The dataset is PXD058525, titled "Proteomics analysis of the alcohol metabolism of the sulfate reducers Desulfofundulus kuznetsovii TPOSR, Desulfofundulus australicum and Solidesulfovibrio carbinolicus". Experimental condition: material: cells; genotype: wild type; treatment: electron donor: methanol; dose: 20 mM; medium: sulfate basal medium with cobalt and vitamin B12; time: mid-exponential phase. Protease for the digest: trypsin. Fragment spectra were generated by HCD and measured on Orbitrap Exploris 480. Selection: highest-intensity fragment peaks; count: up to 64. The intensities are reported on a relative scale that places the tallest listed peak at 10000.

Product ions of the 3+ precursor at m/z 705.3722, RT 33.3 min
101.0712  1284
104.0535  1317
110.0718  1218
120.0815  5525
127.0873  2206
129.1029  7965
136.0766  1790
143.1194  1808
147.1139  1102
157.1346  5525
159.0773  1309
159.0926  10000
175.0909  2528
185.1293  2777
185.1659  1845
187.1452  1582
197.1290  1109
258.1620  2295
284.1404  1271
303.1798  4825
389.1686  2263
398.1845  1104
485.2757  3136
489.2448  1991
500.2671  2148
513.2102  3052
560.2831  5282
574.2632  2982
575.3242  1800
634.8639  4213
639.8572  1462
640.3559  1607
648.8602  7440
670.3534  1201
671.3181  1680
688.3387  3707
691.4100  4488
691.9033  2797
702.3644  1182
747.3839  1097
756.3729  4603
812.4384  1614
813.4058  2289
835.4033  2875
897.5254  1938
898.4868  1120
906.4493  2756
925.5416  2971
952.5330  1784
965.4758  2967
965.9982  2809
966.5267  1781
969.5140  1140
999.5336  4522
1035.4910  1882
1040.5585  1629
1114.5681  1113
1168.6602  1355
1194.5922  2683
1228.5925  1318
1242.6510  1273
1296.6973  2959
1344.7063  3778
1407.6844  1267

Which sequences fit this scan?
ALGEEAAKPVIEAFQAADQR - 99%

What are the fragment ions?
{"101.0712": "immonium Q", "120.0815": "immonium F", "157.1346": "a2", "185.1293": "b2", "303.1798": "y2", "489.2448": "y4", "560.2831": "y5", "640.3559": "b13++", "671.3181": "y6-NH3", "688.3387": "y6", "835.4033": "y7", "906.4493": "y8", "965.4758": "y18++", "966.5267": "b10", "1035.4910": "y9", "1344.7063": "y12"}

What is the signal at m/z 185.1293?
m/z: 185.1293 | Ion: b2 | Description: the first 2 residues (AL), charge 1+

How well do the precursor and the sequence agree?
The error is +6.8 ppm relative to the theoretical m/z of 705.3674.

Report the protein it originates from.
DUF1640 domain-containing protein (C3Y92_08755, A0A4P6HMU1, Solidesulfovibrio carbinolicus), residues 13 to 32.